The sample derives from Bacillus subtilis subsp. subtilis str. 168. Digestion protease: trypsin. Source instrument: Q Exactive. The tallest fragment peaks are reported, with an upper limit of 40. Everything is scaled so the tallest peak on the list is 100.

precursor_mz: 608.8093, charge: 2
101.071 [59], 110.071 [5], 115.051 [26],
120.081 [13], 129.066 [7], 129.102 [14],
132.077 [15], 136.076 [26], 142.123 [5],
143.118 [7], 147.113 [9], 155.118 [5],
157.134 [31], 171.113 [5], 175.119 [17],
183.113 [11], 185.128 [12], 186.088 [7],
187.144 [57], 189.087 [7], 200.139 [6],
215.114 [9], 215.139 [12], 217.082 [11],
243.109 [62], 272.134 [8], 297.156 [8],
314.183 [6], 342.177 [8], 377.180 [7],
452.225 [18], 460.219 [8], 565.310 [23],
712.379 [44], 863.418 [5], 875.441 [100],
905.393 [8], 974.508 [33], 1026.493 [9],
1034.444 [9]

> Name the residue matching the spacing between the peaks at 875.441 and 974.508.
Gap: 99.067 | Match: valine (V) | Residue mass: 99.068

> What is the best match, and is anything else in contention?
GGQVYFLYNR
Confidence: very strong
Not ruled out: none

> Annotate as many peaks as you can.
- 101.07: Q immonium
- 115.05: b2
- 120.08: F immonium
- 136.08: Y immonium
- 175.12: y1
- 186.09: internal-GQ
- 215.11: a3
- 243.11: b3
- 272.13: y2-NH3
- 314.18: a4
- 342.18: b4
- 452.23: y3
- 565.31: y4
- 712.38: y5
- 875.44: y6
- 974.51: y7

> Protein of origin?
Transcription-repair-coupling factor (mfd, P37474), residues 832 to 841.

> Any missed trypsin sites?
The peptide contains none.

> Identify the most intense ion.
The signal at m/z 875.441 is annotated y6: the last 6 residues (YFLYNR), charge 1+.

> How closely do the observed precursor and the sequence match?
Calculation gives m/z 608.8091, hence an error of +0.3 ppm.